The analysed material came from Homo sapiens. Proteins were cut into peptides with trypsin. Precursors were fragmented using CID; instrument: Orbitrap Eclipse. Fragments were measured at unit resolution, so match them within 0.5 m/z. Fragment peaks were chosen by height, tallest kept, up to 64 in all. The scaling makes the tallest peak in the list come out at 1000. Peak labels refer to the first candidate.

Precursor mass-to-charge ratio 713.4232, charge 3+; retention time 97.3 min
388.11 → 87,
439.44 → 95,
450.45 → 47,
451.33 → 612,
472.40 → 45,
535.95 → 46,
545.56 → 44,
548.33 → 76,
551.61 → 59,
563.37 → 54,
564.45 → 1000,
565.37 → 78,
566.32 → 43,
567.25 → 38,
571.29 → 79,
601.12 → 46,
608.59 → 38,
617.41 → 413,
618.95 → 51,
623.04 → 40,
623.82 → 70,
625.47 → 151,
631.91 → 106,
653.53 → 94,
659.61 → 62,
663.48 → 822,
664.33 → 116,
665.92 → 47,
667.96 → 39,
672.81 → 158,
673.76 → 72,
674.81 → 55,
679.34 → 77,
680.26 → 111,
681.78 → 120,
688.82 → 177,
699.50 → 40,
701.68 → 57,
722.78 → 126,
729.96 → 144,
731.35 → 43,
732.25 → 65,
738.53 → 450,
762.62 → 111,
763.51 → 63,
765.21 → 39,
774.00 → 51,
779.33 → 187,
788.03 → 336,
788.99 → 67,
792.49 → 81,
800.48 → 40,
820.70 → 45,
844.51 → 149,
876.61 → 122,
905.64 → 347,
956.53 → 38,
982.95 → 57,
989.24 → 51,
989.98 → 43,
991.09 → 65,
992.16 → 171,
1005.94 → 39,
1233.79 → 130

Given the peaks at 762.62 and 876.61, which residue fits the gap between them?
The difference is 113.99, which corresponds to asparagine (N), residue mass 114.04.

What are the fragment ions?
| m/z | ion |
|---|---|
| 451.33 | y1 |
| 564.45 | y2 |
| 663.48 | y3 |
| 762.62 | y4 |
| 876.61 | y5 |
| 1233.79 | y8 |
| 617.41 | y8²⁺ |
| 956.53 | y11²⁺ |
| 905.64 | b5 |
| 631.91 | b8²⁺ |
| 688.82 | b9²⁺ |
| 738.53 | b10²⁺ |
| 788.03 | b11²⁺ |
| 844.51 | b12²⁺ |
| 565.37 | y2 13C |
| 664.33 | y3 13C |
| 763.51 | y4 13C |

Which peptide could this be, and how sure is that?
  ILMDK[+304.2071]PEMNVVLK[+304.2071] (confidence 0.99)

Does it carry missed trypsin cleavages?
No missed cleavages.